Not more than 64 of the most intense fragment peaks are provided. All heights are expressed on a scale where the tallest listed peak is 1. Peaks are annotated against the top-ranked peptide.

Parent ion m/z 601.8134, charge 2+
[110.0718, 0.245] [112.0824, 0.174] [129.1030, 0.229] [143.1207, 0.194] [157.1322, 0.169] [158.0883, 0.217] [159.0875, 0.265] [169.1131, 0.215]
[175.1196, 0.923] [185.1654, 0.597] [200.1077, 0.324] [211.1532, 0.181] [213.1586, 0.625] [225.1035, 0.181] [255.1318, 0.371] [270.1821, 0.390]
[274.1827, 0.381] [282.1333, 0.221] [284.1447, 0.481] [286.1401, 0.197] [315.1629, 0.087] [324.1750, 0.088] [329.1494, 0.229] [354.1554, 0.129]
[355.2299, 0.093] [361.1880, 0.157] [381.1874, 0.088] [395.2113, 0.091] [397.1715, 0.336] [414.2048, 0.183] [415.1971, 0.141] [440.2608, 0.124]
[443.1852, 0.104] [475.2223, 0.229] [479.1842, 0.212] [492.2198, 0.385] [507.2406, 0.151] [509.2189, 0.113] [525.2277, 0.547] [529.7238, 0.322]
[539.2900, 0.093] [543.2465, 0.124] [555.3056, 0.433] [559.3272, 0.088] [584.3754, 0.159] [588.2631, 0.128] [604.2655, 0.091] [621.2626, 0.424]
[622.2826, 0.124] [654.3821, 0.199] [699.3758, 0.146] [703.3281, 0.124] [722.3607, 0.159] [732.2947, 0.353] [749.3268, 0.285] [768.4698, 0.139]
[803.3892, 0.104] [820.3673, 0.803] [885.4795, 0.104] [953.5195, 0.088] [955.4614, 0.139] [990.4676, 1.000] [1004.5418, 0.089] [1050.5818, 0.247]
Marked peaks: y1+ = 175.1196, y3+ = 361.1880, y4+ = 492.2198, y5+ = 621.2626, y6+ = 749.3268, y7+ = 820.3673, y9+ = 990.4676, b2+ = 213.1586, b3+ = 270.1821, y6-NH3+ = 732.2947, a2+ = 185.1654, internal AQE = 329.1494
Match: VLGLAQEMADR (99%)
Modified residues: none | Elemental formula: C50H87N15O17S | Calculated monoisotopic mass: 1201.6125 Da | Precursor error: -0.2 ppm | Intensity explained: 38% | Cleavages seen: 8 of 10 | Protein match: Cell wall synthesis protein Wag31 (Cgl2150, Q8NNN8) | Protein positions: 188-198 | Organism: Corynebacterium glutamicum | Neutral mass: 1201.612 Da | Stretches of unproven order: V1-L2, A9-D10

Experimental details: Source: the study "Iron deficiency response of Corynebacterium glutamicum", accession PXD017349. Species: Corynebacterium glutamicum ATCC 13032. Sample details: strain: ATCC 13032; genotype: wild type; material: cells; medium: glucose minimal medium; time: late exponential phase; treatment: regular iron; dose: 36 µM iron. Digestion of the proteins employed trypsin. The mass spectrometer used for acquisition was TripleTOF 6600.